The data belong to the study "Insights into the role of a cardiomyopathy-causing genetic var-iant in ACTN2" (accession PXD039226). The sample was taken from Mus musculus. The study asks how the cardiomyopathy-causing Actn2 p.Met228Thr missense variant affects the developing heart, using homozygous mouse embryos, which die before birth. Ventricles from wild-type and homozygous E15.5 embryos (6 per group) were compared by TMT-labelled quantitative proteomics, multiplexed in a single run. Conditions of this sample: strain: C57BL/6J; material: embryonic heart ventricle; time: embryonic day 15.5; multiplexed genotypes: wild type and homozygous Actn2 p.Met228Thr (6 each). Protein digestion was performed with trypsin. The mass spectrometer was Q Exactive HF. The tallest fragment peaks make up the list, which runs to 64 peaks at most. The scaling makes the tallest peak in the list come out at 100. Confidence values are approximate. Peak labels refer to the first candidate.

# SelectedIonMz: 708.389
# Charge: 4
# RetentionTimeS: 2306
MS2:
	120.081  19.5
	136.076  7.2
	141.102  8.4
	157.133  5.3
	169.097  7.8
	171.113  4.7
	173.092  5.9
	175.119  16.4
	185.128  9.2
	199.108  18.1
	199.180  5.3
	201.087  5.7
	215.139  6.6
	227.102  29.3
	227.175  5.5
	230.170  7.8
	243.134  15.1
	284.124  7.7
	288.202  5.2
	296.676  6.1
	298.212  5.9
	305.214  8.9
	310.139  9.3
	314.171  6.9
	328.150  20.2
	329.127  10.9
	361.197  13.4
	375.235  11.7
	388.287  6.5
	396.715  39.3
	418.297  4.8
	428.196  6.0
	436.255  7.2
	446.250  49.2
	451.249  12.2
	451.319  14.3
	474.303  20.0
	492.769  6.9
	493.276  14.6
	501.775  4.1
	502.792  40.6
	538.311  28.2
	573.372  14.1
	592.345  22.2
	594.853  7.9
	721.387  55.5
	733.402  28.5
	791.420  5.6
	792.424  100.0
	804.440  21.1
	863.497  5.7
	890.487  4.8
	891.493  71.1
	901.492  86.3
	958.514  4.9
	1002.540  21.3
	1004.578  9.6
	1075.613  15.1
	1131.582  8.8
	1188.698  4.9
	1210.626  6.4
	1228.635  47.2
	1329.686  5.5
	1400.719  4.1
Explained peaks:
  175.119 y1 +R
  288.202 y2 +L
  375.235 y3 +S
  474.303 y4 +V
  573.372 y5 +V
  733.402 y6 +C[Carbamidomethyl]
  804.440 y7 +A
  901.492 y8 +P
  451.249 y8^2
  1002.540 y9 +T
  501.775 y9^2
  1131.582 y10 +E
  1228.635 y11 +P
  1329.686 y12 +T
  1400.719 y13 +A
  436.255 b1 +[TMTpro]-M
  493.276 b2 +G
  592.345 b3 +V
  721.387 b4 +E
  792.424 b5 +A
  891.493 b6 +V
  1004.578 b7 +I
  1075.613 b8 +A
  1188.698 b9 +L
  492.769 y9-18^2
  1210.626 y11-18
  863.497 a6
  141.102 int(PA-28)
  157.133 int(IA-28)
  169.097 int(PA)
  171.113 int(AV)
  173.092 int(AT)
  185.128 int(IA)
  199.108 int(TP)
  199.180 int(LL-28)
  201.087 int(EA)
  215.139 int(LE-28)
  227.102 int(PE)
  227.175 int(LL)
  243.134 int(LE)
  298.212 int(IAL)
  310.139 int(TPE-18)
  314.171 int(LEA)
  328.150 int(TPE)
  329.127 int(PAC[Carbamidomethyl])
  428.196 int(PAC[Carbamidomethyl]V)
  305.214 cleaved tag
Assignment: [TMTpro]-MGVEAVIALLEATPETPAC[Carbamidomethyl]VVSLR (99%)
PTMs: a TMTpro tag on the N-terminus and carbamidomethylation on C19
Observed mass: 2829.527 Da